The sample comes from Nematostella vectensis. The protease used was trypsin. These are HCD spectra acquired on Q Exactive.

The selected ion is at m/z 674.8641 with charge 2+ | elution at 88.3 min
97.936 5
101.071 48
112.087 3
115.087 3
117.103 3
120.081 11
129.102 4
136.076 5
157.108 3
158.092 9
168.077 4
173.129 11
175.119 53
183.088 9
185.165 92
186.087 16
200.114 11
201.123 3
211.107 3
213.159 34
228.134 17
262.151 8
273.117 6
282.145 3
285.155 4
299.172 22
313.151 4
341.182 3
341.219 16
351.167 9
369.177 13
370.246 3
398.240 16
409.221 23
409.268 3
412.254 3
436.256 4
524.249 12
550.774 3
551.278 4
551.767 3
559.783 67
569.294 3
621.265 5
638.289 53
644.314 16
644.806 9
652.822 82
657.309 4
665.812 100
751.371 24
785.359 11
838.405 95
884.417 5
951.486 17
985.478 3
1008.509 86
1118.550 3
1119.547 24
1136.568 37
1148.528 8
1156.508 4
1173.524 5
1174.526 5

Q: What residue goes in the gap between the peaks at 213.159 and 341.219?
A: They sit 128.060 apart, and that matches glutamine (Q) (residue mass 128.059).

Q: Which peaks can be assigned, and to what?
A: 175.12 y1 +R; 262.15 y2 +S; 409.22 y3 +F; 524.25 y4 +D; 638.29 y5 +N; 751.37 y6 +I; 838.41 y7 +S; 951.49 y8 +L; 1008.51 y9 +G; 1136.57 y10 +Q; 213.16 b2 +IV; 341.22 b3 +Q; 398.24 b4 +G; 157.11 y1-H2O; 158.09 y1-NH3; 621.27 y5-NH3; 1118.55 y10-H2O; 1119.55 y10-NH3; 559.78 y10-H2O++; 185.17 a2; 370.25 a4; 173.13 int(LS-CO); 186.09 int(QG); 201.12 int(LS); 228.13 int(VQ); 285.16 int(VQG); 299.17 int(QGL); 101.07 Imm-Q; 112.09 Imm-R-NH3; 120.08 Imm-F

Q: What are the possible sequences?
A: IVQGLSINDFSR
Probability correct: 0.99

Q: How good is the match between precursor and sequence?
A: The m/z calculates to 674.8646, so the error is -0.8 ppm.

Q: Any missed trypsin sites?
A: The peptide contains none.